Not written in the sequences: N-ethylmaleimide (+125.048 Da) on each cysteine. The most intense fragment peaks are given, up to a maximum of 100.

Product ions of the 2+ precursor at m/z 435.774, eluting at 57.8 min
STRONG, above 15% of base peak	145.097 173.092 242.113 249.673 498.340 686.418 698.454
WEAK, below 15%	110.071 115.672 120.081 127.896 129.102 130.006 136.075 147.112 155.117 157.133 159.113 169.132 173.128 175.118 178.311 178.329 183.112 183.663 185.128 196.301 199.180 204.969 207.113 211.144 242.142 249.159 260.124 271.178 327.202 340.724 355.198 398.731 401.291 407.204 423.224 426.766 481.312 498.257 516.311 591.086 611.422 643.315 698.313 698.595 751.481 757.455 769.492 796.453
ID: TASLPLLR
Confidence: 80%
Runners-up: ATSLPLLR [15%]
The fragments do not clearly separate these candidates.
Observed mass: 869.533 Da
Peak labels for the leading candidate: 175.118 [y1]; 401.291 [y3]; 498.340 [y4]; 249.673 [y4^2]; 611.422 [y5]; 698.454 [y6]; 769.492 [y7]; 173.092 [b2]; 260.124 [b3]; 271.178 [y2-17]; 481.312 [y4-17]; 340.724 [y6-18^2]; 751.481 [y7-18]; 242.113 [b3-18]; 355.198 [b4-18]; 145.097 [a2]; 426.766 [prec-18^2]; 211.144 [int LP]

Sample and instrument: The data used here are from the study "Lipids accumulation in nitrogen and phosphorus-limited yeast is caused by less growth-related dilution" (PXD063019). The study's record names Yarrowia lipolytica and Rhodotorula toruloides. Sample conditions: strain: IFO0880; material: cells; method: label-free data-dependent acquisition, Orbitrap Fusion Lumos. Proteins were subjected to digestion with trypsin. Ion dissociation was performed by HCD.